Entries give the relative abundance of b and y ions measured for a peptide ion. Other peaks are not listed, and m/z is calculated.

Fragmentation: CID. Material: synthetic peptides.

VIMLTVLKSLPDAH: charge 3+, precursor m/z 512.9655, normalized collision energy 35
213.160;10.0 = b2 | 220.100;1.1 = y4++ | 227.114;2.2 = y2 | 344.200;1.1 = b3 | 384.206;1.1 = y7++ | 439.194;21.1 = y4 |
449.793;5.6 = b8++ | 457.284;3.3 = b4 | 490.282;5.6 = y9++ | 493.309;3.3 = b9++ | 540.806;8.9 = y10++ | 549.851;6.7 = b10++ |
597.348;8.9 = y11++ | 598.378;5.6 = b11++ | 639.310;8.9 = y6 | 662.868;100.0 = y12++ | 719.410;10.0 = y13++ | 770.484;2.2 = b7 |
985.611;3.3 = b9 | 1098.696;2.2 = b10

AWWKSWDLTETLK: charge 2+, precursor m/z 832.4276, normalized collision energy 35
258.124;5.0 = b2 | 361.245;5.0 = y3 | 410.227;1.0 = y7++ | 444.203;9.0 = b3 | 490.287;6.0 = y4 | 572.298;4.0 = b4 |
587.788;2.0 = b9++ | 591.335;9.0 = y5 | 610.830;7.0 = y10++ | 652.309;1.0 = b10++ | 659.330;8.0 = b5 | 702.833;4.0 = b11++ |
704.419;76.0 = y6 | 759.375;3.0 = b12++ | 796.909;9.0 = y12++ | 819.446;15.0 = y7 | 845.409;3.0 = b6 | 960.436;16.0 = b7 |
1005.525;29.0 = y8 | 1073.520;5.0 = b8 | 1092.557;100.0 = y9 | 1174.568;4.0 = b9 | 1220.652;29.0 = y10 | 1303.611;4.0 = b10 |
1404.658;3.0 = b11 | 1406.731;13.0 = y11 | 1517.742;3.0 = b12

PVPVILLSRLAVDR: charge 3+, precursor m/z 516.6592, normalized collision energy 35
197.128;4.0 = b2 | 578.364;2.0 = y10++ | 676.425;100.0 = y12++

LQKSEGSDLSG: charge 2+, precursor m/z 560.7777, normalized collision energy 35
163.071;9.0 = y2 | 242.150;42.0 = b2 | 276.155;11.0 = y3 | 370.245;9.0 = b3 | 391.182;7.0 = y4 | 423.204;17.0 = b8++ |
440.206;2.0 = y9++ | 457.277;24.0 = b4 | 478.214;8.0 = y5 | 479.746;51.0 = b9++ | 504.236;20.0 = y10++ | 523.262;83.0 = b10++ |
535.236;21.0 = y6 | 586.320;26.0 = b5 | 643.341;9.0 = b6 | 664.278;11.0 = y7 | 730.373;22.0 = b7 | 751.310;21.0 = y8 |
845.400;31.0 = b8 | 879.405;100.0 = y9 | 958.484;52.0 = b9 | 1007.464;5.0 = y10

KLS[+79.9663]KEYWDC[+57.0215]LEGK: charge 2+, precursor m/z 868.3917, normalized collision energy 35
242.186;2.0 = b2 | 333.177;9.0 = y3 | 361.163;2.0 = y6++ | 409.185;2.0 = b3 | 446.261;8.0 = y4 | 454.203;1.0 = y7++ |
508.236;6.0 = b7++ | 535.734;2.0 = y8++ | 537.280;11.0 = b4 | 565.750;1.0 = b8++ | 600.255;7.0 = y9++ | 606.292;100.0 = y5 |
664.303;8.0 = y10++ | 666.322;5.0 = b5 | 702.307;9.0 = b10++ | 721.319;53.0 = y6 | 747.802;5.0 = y11++ | 766.828;9.0 = b11++ |
795.339;8.0 = b12++ | 804.344;32.0 = y12++ | 829.386;23.0 = b6 | 907.398;36.0 = y7 | 1015.465;21.0 = b7 | 1070.461;49.0 = y8 |
1130.492;47.0 = b8 | 1199.504;35.0 = y9 | 1290.522;4.0 = b9 | 1327.599;43.0 = y10 | 1403.607;8.0 = b10 | 1494.597;5.0 = y11 |
1532.649;14.0 = b11 | 1607.681;1.0 = y12

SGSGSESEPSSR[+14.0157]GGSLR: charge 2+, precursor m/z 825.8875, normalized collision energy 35
288.203;2.0 = y2 | 289.114;2.0 = b4 | 375.235;2.0 = y3 | 432.257;9.0 = y4 | 465.759;100.0 = y9++ | 489.278;42.0 = y5 |
505.189;2.0 = b6 | 530.281;8.0 = y10++ | 573.797;88.0 = y11++ | 581.752;2.0 = b12++ | 610.263;2.0 = b13++ | 638.774;3.0 = b14++ |
659.395;1.0 = y6 | 682.290;8.0 = b15++ | 710.345;14.0 = y14++ | 721.263;8.0 = b8 | 738.832;2.0 = b16++ | 746.427;6.0 = y7 |
753.861;12.0 = y15++ | 782.372;6.0 = y16++ | 818.316;12.0 = b9 | 905.348;1.0 = b10 | 930.512;35.0 = y9 | 1059.554;1.0 = y10 |
1146.586;2.0 = y11 | 1162.497;14.0 = b12 | 1219.519;5.0 = b13 | 1276.540;2.0 = b14 | 1363.572;4.0 = b15 | 1476.656;24.0 = b16

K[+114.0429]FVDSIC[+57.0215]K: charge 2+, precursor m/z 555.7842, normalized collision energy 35
307.143;27.0 = y2 | 346.174;1.0 = b5++ | 361.181;2.0 = y6++ | 390.214;33.0 = b2 | 420.228;6.0 = y3 | 489.282;45.0 = b3 |
507.260;54.0 = y4 | 604.309;27.0 = b4 | 622.286;56.0 = y5 | 691.341;6.0 = b5 | 721.355;100.0 = y6 | 804.425;21.0 = b6 |
868.423;15.0 = y7 | 964.456;21.0 = b7

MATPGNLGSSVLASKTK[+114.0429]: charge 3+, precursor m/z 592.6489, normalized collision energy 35
203.085;7.0 = b2 | 261.156;12.0 = y1 | 304.133;23.0 = b3 | 324.687;3.0 = y5++ | 362.203;17.0 = y2 | 381.229;16.0 = y6++ |
430.764;3.0 = y7++ | 458.207;2.0 = b5 | 474.280;2.0 = y8++ | 490.298;54.0 = y3 | 517.796;2.0 = y9++ | 546.306;13.0 = y10++ |
572.250;4.0 = b6 | 577.330;53.0 = y4 | 602.848;1.0 = y11++ | 648.367;58.0 = y5 | 659.870;2.0 = y12++ | 685.334;4.0 = b7 |
688.381;9.0 = y13++ | 707.872;3.0 = b15++ | 736.907;100.0 = y14++ | 758.395;11.0 = b16++ | 761.452;45.0 = y6 | 787.431;67.0 = y15++ |
822.949;34.0 = y16++ | 860.520;1.0 = y7 | 916.419;4.0 = b10 | 1015.488;9.0 = b11 | 1286.641;1.0 = b14